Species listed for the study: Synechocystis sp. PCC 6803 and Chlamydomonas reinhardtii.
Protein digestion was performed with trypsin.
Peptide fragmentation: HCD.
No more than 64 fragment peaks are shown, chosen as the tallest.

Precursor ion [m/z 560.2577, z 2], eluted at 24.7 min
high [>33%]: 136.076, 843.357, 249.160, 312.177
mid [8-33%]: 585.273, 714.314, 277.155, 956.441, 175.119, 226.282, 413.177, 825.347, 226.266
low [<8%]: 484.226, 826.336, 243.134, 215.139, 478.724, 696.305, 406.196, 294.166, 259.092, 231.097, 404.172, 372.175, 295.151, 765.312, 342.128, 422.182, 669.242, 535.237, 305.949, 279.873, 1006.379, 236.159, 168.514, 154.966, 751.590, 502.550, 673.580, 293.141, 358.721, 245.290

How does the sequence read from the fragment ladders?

Precursor at m/z 560.2577 and 2+, hence neutral mass 1118.501 Da.

y-ion series, C-terminus onward, starting at 19.018 (water plus a proton):
y1 175.119: +156.101 = R
y2 312.177: +137.058 = H
y4 484.226: +172.049 = a gap, perhaps D + G
y5 585.273: +101.047 = T
y6 714.314: +129.041 = E
y7 843.357: +129.043 = E
y8 956.441: +113.084 = L/I
Taking the last y ion from MH+ leaves 163.07 = Y

Take a proton (1.007) as the start and read the b series from the N-terminus:
b2 277.155: +276.148 = a gap, perhaps L/I + Y
b3 406.196: +129.041 = E
b4 535.237: +129.041 = E

Together the steps give YLEET<gap 172.049>HR, with each open stretch written as its mass. L = Leu or Ile.

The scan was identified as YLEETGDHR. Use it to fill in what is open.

GD accounts for the 172.049 gap (calc. 172.048).
Whole peptide: calculated 1118.499 Da, measured 1118.501.

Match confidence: secure, 99%
Peak annotations: imm Y at 136.076 | y7 at 843.357 | a2 at 249.160 | y2 at 312.177 | y5 at 585.273 | y6 at 714.314 | b2 at 277.155 | y8 at 956.441 | y1 at 175.119 | y7-18^2 at 413.177 | y7-18 at 825.347 | y4 at 484.226 | y7-17 at 826.336 | LE internal at 243.134 | LE-28 internal at 215.139 | y8^2 at 478.724 | y6-18 at 696.305 | b3 at 406.196 | y2-18 at 294.166 | EE internal at 259.092 | ET internal at 231.097 | LEE internal at 372.175 | y2-17 at 295.151 | y7^2 at 422.182 | b4 at 535.237 | y5^2 at 293.141